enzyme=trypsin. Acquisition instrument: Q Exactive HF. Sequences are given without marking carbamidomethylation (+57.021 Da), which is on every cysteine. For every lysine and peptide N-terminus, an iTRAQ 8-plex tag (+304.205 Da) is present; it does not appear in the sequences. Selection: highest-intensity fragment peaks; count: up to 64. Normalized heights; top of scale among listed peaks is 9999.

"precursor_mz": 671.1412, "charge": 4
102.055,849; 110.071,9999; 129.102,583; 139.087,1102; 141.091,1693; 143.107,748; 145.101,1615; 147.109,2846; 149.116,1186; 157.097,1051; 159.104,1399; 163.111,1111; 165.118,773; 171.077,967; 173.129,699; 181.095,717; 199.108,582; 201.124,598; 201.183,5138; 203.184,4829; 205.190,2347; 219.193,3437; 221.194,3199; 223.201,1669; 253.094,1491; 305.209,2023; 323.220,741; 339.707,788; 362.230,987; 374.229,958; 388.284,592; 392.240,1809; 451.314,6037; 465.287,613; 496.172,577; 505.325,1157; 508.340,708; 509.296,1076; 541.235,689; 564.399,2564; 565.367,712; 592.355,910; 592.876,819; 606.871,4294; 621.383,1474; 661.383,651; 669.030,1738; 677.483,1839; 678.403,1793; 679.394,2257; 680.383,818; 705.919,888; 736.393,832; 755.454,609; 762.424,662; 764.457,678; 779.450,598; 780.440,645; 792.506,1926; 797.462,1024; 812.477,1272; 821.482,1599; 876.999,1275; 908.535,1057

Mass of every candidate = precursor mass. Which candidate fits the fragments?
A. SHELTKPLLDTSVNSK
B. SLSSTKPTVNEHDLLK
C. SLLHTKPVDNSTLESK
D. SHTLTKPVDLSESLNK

Best fit: B
How many b and y ions match? 2 for A, 16 for B, 3 for C and 3 for D.

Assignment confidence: 99%
Peak identities:
Imm-E	102.055
Imm-H	110.071
LS-CO internal	173.129
PT-H2O internal	181.095
PT internal	199.108
LS internal	201.124
HD internal	253.094
cleaved tag	305.209
b1	392.240
y1	451.314
y5²⁺	465.287
NEHD internal	496.172
b2	505.325
y2	564.399
b3	592.355
b6²⁺	606.871
STK internal	621.383
b4-H2O	661.383
b13³⁺	669.030
y3	677.483
b4	679.394
b8²⁺	705.919
b9²⁺	755.454
b5-H2O	762.424
b5	780.440
y4	792.506
b10²⁺	812.477
b11²⁺	876.999